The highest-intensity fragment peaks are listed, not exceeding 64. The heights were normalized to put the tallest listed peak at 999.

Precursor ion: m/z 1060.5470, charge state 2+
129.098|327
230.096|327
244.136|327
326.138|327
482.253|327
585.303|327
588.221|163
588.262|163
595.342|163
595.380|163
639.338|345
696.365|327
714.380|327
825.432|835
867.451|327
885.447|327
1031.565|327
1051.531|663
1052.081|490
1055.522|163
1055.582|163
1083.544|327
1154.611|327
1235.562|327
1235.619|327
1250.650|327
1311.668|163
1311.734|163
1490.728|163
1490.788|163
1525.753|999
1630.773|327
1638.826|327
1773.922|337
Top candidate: EILDSRGNPTVEVDLYTAK, good
Modifications: none | Calculated monoisotopic mass: 2119.0797 Da | Error: -0.1 ppm | Explained intensity: 43% | Observed mass: 2119.079 Da
Peak labels: 482.253 (y4), 595.342 (y5), 696.365 (b6-H2O), 714.380 (b6), 825.432 (y15++), 885.447 (b8), 1051.531 (parent-H2O++), 1083.544 (b10), 1311.668 (b12), 1525.753 (b14), 1638.826 (b15)

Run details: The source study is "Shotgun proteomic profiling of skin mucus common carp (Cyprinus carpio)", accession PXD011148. In terms of species, the sample is from Cyprinus carpio. Sample conditions: material: skin mucus; treatment: Ichthyophthirius multifiliis exposure by cohabitation; time: 1 day post-exposure; group: exposed 1 day. The protease here was trypsin. Instrument | TripleTOF 5600.